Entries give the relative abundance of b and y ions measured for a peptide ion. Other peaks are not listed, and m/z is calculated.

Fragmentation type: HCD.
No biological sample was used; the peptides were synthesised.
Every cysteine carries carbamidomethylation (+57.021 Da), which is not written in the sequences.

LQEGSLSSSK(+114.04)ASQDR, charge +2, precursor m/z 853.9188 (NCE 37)
175.119 32 y1
242.150 41 b2
290.146 6 y2
371.193 4 b3
418.204 6 y3
505.237 28 y4
515.246 2 b5
576.274 31 y5
818.411 16 y6
905.444 32 y7
992.476 59 y8
1079.508 100 y9
1192.592 32 y10
1279.624 21 y11
1336.645 52 y12
1465.688 52 y13

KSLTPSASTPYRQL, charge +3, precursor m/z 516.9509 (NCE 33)
132.102 7 y1
216.134 1 b2
260.160 1 y2
307.679 2 b6++
329.218 2 b3
338.692 57 y5++
386.714 2 b8++
389.216 3 y6++
416.262 12 y3
430.266 14 b4
527.319 1 b5
579.325 21 y4
614.351 11 b6
676.378 100 y5
685.388 13 b7
772.420 7 b8
777.425 6 y6
864.457 5 y7
873.468 3 b9

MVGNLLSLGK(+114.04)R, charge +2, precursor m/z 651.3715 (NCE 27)
175.119 8 y1
231.116 24 b2
288.138 6 b3
402.181 13 b4
417.257 6 y2
474.278 37 y3
507.806 3 y8++
515.265 21 b5
536.317 23 y9++
585.851 10 y10++
587.362 22 y4
628.349 9 b6
674.394 100 y5
787.478 92 y6
828.465 2 b8
900.562 25 y7
1014.605 10 y8
1071.627 69 y9
1127.624 2 b10
1170.695 5 y10

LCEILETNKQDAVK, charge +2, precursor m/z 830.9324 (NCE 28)
147.113 27 y1
246.181 17 y2
274.122 49 b2
317.218 21 y3
403.165 100 b3
432.245 9 y4
516.249 49 b4
516.770 2 y9++
560.304 12 y5
573.312 7 y10++
629.333 13 b5
629.854 17 y11++
672.827 9 b11++
688.399 9 y6
694.375 30 y12++
708.345 7 b12++
757.880 3 b13++
758.375 15 b6
774.390 38 y13++
802.442 17 y7
859.423 5 b7
903.489 44 y8
973.466 3 b8
1032.532 66 y9
1101.561 2 b9
1145.616 80 y10
1229.620 5 b10
1258.700 24 y11
1344.646 16 b11
1387.743 33 y12
1415.683 14 b12
1514.752 12 b13

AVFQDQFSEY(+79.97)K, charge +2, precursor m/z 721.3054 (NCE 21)
147.113 2 y1
171.113 9 b2
318.181 6 b3
390.142 6 y2
446.240 5 b4
519.185 3 y3
561.267 5 b5
562.718 5 y8++
606.217 11 y4
636.253 100 y9++
685.787 4 y10++
689.325 3 b6
753.286 8 y5
836.394 4 b7
881.344 4 y6
923.426 1 b8
996.371 20 y7
1052.468 2 b9
1124.430 7 y8
1271.498 16 y9
1295.498 1 b10

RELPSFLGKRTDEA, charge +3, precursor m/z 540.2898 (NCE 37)
248.648 3 b4++
286.151 8 b2
292.164 2 b5++
360.188 2 y6++
388.698 7 y7++
399.235 48 b3
445.241 11 y8++
496.288 1 b4
518.775 3 y9++
583.320 87 b5
591.273 8 y5
592.849 2 b10++
610.817 2 y11++
643.372 1 b11++
667.359 2 y12++
700.886 19 b12++
719.368 11 y6
730.388 68 b6
765.407 5 b13++
776.390 100 y7
843.472 3 b7
889.474 34 y8
900.494 2 b8
1036.542 7 y9
1123.574 4 y10

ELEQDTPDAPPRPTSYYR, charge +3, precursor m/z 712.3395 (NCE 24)
243.134 9 b2
372.177 5 b3
500.235 1 b4
520.270 1 y8++
568.796 28 y9++
604.315 28 y10++
615.262 2 b5
661.828 4 y11++
710.354 100 y12++
716.310 3 b6
760.878 36 y13++
818.392 46 y14++
882.421 28 y15++
946.942 28 y16++

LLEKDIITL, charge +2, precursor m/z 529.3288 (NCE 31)
132.102 44 y1
227.175 22 b2
233.150 100 y2
599.340 45 b5
702.440 9 y6
712.424 70 b6
825.508 45 b7
831.482 15 y7
926.556 9 b8